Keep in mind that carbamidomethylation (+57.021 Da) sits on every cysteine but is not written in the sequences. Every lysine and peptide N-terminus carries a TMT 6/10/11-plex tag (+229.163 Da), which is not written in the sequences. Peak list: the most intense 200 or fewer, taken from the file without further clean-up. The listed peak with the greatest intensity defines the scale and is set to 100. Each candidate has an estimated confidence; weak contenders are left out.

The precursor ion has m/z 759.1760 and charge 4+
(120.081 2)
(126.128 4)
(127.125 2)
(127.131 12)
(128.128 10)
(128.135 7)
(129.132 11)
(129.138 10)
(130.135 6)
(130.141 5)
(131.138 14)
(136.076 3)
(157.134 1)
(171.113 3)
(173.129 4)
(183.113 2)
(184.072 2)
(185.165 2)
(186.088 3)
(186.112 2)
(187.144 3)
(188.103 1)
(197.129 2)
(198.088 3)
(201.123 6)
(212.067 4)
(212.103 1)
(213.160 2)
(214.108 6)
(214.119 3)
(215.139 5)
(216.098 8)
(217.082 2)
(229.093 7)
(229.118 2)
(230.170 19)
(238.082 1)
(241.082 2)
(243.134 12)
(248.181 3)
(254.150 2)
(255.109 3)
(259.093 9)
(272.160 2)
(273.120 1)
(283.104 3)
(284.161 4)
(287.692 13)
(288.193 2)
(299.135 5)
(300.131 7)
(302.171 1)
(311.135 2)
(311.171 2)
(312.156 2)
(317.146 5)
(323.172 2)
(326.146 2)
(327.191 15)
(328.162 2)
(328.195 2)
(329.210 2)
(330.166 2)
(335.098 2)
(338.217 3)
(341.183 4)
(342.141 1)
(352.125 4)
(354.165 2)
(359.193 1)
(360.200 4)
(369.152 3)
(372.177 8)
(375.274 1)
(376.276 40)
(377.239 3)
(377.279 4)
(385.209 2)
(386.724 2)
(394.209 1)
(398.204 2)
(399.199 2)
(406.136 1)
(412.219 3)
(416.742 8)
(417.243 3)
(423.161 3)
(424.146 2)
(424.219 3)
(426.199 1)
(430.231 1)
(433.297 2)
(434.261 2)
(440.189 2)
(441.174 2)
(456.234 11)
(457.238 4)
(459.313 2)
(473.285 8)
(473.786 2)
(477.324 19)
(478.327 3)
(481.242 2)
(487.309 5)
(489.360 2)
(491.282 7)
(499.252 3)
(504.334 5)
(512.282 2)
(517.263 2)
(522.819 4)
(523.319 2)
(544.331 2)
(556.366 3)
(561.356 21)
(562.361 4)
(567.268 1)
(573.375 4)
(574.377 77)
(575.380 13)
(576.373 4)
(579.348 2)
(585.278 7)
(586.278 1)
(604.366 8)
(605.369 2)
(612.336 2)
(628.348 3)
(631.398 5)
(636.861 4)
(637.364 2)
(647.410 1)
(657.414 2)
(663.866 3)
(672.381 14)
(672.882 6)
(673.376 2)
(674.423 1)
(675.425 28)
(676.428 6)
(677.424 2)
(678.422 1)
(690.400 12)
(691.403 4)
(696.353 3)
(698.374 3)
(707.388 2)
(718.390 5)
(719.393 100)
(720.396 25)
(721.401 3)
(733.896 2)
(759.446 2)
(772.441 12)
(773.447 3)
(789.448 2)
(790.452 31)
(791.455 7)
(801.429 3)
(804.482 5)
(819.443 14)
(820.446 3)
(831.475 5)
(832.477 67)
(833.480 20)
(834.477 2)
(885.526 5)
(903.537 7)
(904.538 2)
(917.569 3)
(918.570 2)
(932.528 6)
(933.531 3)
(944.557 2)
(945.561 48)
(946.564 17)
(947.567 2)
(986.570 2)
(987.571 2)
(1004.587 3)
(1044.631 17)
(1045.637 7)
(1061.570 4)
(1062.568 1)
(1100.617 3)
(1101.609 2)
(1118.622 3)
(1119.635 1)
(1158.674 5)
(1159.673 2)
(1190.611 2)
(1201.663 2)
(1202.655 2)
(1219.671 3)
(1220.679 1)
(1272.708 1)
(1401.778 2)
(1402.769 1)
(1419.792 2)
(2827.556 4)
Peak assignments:
376.276	y1
477.324	y2
574.377	y3
287.692	y3^2+
675.425	y4
338.217	y4^2+
790.452	y5
903.537	y6
1004.587	y7
1118.622	y8
1219.671	y9
1419.792	y11
377.239	b1
434.261	b2
491.282	b3
604.366	b4
719.393	b5
832.477	b6
945.561	b7
1044.631	b8
1158.674	b9
1272.708	b10
459.313	y2-18
556.366	y3-18
657.414	y4-18
329.210	y4-18^2+
772.441	y5-18
386.724	y5-18^2+
885.526	y6-18
986.570	y7-18
1100.617	y8-18
1201.663	y9-18
1401.778	y11-18
576.373	a4
691.403	a5
804.482	a6
917.569	a7
171.113	int(GI)
173.129	int(IS-28)
183.113	int(IS-18)
185.165	int(LV-28)
186.088	int(NA)
187.144	int(LT-28)
188.103	int(TN-28)
197.129	int(LT-18)
198.088	int(TN-18)
201.123	int(IS)
213.160	int(LV)
214.119	int(VN)
215.139	int(LT)
216.098	int(TN)
217.082	int(DT)
229.093	int(NN)
229.118	int(ID)
254.150	int(SAI-18)
255.109	int(NAS-18)
272.160	int(SAI)
273.120	int(NAS)
284.161	int(SLT-18)
299.135	int(TNT-18)
300.131	int(NNA)
302.171	int(SLT)
312.156	int(TLD-18)
317.146	int(TNT)
328.162	int(VNN)
330.166	int(TLD)
359.193	int(SAIS)
399.199	int(VNNA)
430.231	int(LTNT)
120.081	imm(F)
230.170	intact tag
126.128	tag reporter
127.125	tag reporter
127.131	tag reporter
128.128	tag reporter
128.135	tag reporter
129.132	tag reporter
129.138	tag reporter
130.135	tag reporter
130.141	tag reporter
131.138	tag reporter
288.193	y3^2+ iso1
377.279	y1 iso1
478.327	y2 iso1
575.380	y3 iso1
605.369	b4 iso1
676.428	y4 iso1
720.396	b5 iso1
721.401	b5 iso2
773.447	y5-18 iso1
791.455	y5 iso1
833.480	b6 iso1
834.477	b6 iso2
904.538	y6 iso1
918.570	a7 iso1
946.564	b7 iso1
947.567	b7 iso2
987.571	y7-18 iso1
1045.637	b8 iso1
1119.635	y8 iso1
1159.673	b9 iso1
1220.679	y9 iso1
Sequences that fit: {"FGGIDILVNNASAISLTNTLDTPTK": 0.99}
Mods: only the fixed ones
Elemental formula: C129[13C]8H227N31[15N]2O43
Calculated mass: 3032.6800 Da
Matched intensity: 70%
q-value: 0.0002
Order not shown by the fragments: A11-I14, S15-L16

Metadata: Sample species: Homo sapiens. Experimental condition: material: lung tissue; clinical group: never-smoker lung adenocarcinoma without EGFR or ALK alteration; extract: tryptic peptides, high-pH reversed-phase fraction, global proteome; fraction: 21. Cleavage enzyme: trypsin. Spectra from Q Exactive, fragmentation method HCD.